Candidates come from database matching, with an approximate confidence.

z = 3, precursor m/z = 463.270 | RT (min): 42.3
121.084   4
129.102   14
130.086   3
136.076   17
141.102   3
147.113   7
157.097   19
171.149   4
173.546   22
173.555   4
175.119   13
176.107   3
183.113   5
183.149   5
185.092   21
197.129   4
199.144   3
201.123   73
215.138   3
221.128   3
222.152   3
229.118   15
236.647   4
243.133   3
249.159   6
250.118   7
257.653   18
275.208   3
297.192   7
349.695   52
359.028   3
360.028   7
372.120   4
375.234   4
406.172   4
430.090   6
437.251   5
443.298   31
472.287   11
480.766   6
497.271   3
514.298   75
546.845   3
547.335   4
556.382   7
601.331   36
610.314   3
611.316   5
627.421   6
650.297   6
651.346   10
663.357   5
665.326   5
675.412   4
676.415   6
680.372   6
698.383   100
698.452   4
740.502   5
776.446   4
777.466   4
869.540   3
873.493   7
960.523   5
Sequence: NYQLELALPAKK
Conf.: high, 90%
Modifications: none
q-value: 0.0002
From protein: Antiviral innate immune response receptor RIG-I (Rigi, Q6Q899)
Protein positions: 246-257
Explained peaks: 129.102 [y1-18], 130.086 [y1-17], 136.076 [imm Y], 147.113 [y1], 222.152 [y4^2+], 250.118 [a2], 275.208 [y2], 406.172 [b3], 443.298 [y4], 546.845 [y10-18^2+], 547.335 [y10-17^2+], 556.382 [y5], 627.421 [y6], 740.502 [y7], 869.540 [y8]

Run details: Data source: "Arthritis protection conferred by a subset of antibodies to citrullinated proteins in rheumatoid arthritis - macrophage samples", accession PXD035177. Sample: Mus musculus. Sample details: material: macrophage protein extract; treatment: LPS stimulation overnight; dose: 500 ng/ml LPS; extract: immunoprecipitation with biotinylated monoclonal antibody. The proteins were cleaved with trypsin. MS2 spectra: HCD, acquired on Orbitrap Fusion Lumos.